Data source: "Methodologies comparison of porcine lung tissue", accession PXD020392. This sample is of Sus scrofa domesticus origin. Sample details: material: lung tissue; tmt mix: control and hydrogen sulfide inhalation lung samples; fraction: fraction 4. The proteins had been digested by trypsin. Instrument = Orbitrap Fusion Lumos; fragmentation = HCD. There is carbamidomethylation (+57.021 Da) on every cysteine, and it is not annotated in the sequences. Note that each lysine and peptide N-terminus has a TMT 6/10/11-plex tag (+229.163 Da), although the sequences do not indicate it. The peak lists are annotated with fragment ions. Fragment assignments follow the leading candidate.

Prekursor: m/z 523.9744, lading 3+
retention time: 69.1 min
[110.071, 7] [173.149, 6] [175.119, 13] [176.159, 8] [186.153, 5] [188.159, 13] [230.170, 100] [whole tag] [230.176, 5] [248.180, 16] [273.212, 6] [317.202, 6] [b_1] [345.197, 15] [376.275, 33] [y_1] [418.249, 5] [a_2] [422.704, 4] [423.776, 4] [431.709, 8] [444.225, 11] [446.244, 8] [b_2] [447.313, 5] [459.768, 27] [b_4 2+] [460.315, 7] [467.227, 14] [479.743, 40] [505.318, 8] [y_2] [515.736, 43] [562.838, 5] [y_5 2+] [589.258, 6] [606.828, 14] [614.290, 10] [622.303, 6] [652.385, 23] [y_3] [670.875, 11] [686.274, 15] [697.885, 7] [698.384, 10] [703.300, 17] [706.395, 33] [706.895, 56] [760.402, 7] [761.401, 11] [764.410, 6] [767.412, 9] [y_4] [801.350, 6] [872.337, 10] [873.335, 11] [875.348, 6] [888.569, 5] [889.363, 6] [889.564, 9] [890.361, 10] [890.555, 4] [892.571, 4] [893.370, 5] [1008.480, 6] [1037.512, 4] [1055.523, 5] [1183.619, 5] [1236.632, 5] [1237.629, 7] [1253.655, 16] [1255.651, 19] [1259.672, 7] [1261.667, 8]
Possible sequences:
* SEKDFEK - almost certain
Modified residues: only the fixed ones
Mass error: -0.3 ppm
Matched intensity: 27%
Bond coverage: 6 of 6
Precursor neutral mass: 1568.901 Da
Order taken from the database: none